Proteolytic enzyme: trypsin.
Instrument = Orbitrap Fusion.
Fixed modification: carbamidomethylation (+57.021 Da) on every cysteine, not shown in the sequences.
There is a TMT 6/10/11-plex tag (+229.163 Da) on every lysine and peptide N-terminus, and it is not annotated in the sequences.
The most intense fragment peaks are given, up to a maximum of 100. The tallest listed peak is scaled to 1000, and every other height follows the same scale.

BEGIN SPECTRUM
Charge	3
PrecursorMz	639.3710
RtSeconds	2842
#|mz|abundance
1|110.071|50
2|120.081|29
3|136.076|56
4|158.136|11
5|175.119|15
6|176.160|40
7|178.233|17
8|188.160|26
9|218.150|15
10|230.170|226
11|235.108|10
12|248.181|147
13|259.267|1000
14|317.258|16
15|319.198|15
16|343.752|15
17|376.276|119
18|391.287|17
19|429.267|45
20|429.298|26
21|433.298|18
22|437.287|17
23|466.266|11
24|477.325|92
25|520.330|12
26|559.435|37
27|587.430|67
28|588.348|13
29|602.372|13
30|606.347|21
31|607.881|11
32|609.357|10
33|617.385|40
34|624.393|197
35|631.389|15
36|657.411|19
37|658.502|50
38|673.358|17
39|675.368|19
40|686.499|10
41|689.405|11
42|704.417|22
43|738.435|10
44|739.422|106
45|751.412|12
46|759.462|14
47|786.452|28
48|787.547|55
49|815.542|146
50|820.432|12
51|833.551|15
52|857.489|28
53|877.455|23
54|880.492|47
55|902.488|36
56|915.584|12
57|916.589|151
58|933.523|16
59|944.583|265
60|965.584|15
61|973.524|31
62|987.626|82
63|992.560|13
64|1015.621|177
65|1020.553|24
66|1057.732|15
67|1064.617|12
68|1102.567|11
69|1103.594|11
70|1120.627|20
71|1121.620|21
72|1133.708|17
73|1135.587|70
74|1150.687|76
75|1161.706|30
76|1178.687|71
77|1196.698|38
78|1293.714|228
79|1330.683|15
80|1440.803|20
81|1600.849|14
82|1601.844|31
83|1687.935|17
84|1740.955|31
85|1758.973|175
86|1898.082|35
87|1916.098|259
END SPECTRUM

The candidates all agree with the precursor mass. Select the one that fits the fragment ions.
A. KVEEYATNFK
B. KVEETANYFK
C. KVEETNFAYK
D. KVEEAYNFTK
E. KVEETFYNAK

Candidate D, KVEEAYNFTK. b and y ions matched to peaks: 9 for A, 6 for B, 7 for C, 11 for D and 6 for E.

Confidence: probable, 90%
Ions assigned: F immonium at 120.081, Y immonium at 136.076, whole tag at 230.170, b2++ at 343.752, y1 at 376.276, y2 at 477.325, a1 at 559.435, b1 at 587.430, y3 at 624.393, a2 at 658.502, b2 at 686.499, y4 at 738.435, a3 at 787.547, b3 at 815.542, a4 at 916.589, b4 at 944.583, a5 at 987.626, b5 at 1015.621, a6 at 1150.687, b6 at 1178.687